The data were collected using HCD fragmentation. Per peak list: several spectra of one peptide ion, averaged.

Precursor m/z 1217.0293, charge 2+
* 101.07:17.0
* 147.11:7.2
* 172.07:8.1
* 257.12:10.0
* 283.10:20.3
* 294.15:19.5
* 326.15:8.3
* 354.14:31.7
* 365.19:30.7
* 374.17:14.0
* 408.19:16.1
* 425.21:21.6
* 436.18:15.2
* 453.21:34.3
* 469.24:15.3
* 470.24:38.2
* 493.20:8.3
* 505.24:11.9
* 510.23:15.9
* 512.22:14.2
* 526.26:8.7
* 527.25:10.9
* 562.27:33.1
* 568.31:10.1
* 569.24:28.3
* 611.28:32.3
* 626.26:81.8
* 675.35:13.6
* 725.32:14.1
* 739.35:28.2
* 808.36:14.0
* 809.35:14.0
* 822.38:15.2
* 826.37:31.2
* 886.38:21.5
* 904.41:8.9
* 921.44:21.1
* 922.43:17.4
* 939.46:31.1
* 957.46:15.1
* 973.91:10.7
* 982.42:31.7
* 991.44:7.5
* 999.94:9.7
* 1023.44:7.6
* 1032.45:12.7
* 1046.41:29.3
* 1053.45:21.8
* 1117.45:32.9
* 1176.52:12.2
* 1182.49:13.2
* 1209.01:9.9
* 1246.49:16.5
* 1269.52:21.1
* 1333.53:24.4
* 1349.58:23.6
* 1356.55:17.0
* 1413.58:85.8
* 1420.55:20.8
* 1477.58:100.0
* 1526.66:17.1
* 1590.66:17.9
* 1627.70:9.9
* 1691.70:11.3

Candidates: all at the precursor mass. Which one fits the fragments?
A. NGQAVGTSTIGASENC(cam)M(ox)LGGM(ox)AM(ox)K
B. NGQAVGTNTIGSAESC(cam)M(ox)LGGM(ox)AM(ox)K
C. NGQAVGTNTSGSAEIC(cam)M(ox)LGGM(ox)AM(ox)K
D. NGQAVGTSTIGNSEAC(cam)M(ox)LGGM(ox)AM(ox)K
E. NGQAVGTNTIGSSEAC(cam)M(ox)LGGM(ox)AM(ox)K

Answer E: NGQAVGTNTIGSSEAC(cam)M(ox)LGGM(ox)AM(ox)K.

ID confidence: very strong, 99%
Peak labels: Q immonium = 101.07, y1 = 147.11, b2 = 172.07, int(GQA) = 257.12, b3-NH3 = 283.10, y2 = 294.15, b4-NH3 = 354.14, y3 = 365.19, int(GTNT) = 374.17, b5-NH3 = 453.21, b5 = 470.24, y5-CH4SO = 505.24, b6-NH3 = 510.23, y4 = 512.22, b6 = 527.25, y6-CH4SO = 562.27, y5 = 569.24, b7-NH3 = 611.28, y6 = 626.26, y7-CH4SO = 675.35, b8-NH3 = 725.32, y7 = 739.35, y8-CH4SO = 822.38, b9-NH3 = 826.37, y8 = 886.38, b10-NH3 = 939.46, y19-NH3²⁺ = 973.91, y19²⁺ = 982.42, y20-NH3²⁺ = 1023.44, y9 = 1046.41, y10-CH4SO = 1053.45, y10 = 1117.45, y11-CH4SO = 1182.49, y11 = 1246.49, y12-CH4SO = 1269.52, y12 = 1333.53, y13-CH4SO = 1356.55, y14-CH4SO = 1413.58, y13 = 1420.55, y14 = 1477.58, y15-CH4SO = 1526.66, y15 = 1590.66, y16-CH4SO = 1627.70, y16 = 1691.70